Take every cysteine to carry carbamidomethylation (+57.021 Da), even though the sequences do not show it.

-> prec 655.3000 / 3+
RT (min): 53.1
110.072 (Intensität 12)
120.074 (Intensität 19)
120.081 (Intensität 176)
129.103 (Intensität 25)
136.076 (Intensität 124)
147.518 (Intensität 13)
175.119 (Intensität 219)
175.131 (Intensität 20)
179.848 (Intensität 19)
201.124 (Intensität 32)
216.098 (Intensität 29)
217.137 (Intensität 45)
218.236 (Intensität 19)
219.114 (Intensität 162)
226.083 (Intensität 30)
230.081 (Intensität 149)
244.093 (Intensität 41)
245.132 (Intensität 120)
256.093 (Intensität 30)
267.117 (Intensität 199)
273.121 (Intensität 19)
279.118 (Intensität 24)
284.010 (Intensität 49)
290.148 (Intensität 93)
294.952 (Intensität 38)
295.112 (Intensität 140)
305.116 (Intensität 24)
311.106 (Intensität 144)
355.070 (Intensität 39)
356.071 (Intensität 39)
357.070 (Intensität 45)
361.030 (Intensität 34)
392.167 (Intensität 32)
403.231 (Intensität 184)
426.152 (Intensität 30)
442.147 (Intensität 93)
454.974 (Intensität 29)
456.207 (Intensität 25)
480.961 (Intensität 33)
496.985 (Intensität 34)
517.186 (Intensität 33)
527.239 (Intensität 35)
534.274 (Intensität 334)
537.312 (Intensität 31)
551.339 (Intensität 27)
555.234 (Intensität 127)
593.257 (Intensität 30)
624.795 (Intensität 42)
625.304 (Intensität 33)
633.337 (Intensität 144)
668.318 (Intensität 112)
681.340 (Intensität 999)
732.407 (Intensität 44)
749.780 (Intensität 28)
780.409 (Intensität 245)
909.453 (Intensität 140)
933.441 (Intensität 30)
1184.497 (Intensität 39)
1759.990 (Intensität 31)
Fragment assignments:
175.119,y1 +R
290.148,y2 +D
403.231,y3 +I
534.274,y4 +M
681.340,y5 +F
780.409,y6 +V
909.453,y7 +E
311.106,b2 +YM(ox)
442.147,b3 +M
555.234,b4 +L
668.318,b5 +I
1184.497,b10
273.121,y2-NH3
527.239,a4
216.098,internal TN
217.137,internal ML-CO
226.083,internal NE-H2O
244.093,internal NE
245.132,internal ML
279.118,internal FM
392.167,internal M(ox)ML
120.081,imm F
136.076,imm Y
Possible peptides:
1. YM(ox)MLIDGTNEVFMIDR	0.45
2. YMM(ox)LIDGTNEVFMIDR	0.45
Protein match: mRNA-capping enzyme (RNGTT, O60942)
Residues: 300-315
Protein's organism: Homo sapiens

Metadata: Taxonomy: Homo sapiens. Proteolysis was carried out with trypsin. Fragmentation = HCD.